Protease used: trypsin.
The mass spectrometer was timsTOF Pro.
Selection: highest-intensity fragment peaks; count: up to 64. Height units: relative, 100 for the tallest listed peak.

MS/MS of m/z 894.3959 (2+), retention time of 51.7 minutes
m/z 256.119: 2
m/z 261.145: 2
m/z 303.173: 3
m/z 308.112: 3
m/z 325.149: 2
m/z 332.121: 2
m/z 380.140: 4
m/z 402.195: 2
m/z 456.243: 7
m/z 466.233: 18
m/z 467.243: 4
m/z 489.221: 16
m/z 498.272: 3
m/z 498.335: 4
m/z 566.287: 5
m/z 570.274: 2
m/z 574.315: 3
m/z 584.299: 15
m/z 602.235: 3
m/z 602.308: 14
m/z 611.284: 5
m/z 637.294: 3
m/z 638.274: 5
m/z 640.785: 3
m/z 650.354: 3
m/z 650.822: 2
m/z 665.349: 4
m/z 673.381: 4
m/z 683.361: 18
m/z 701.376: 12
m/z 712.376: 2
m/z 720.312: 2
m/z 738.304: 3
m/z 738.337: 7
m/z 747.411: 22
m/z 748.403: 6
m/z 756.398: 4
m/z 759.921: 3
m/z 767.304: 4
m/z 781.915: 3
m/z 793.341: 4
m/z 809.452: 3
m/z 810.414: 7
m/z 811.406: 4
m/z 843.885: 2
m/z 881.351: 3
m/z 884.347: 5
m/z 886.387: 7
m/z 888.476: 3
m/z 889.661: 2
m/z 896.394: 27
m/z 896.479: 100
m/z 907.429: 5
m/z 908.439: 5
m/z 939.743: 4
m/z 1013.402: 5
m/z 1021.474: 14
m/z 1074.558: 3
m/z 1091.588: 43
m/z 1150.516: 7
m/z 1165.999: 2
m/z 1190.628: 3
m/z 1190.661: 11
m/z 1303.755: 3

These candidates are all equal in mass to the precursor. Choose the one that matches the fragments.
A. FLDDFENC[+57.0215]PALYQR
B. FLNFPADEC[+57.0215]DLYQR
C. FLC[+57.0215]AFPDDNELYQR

A fits best.

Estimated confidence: very strong
Ion assignments: 303.173 y2, 466.233 y3, 638.274 b5, 640.785 y10-NH3²⁺, 650.354 y5, 747.411 y6, 881.351 b7, 907.429 y7, 908.439 y7 13C, 1021.474 y8, 1150.516 y9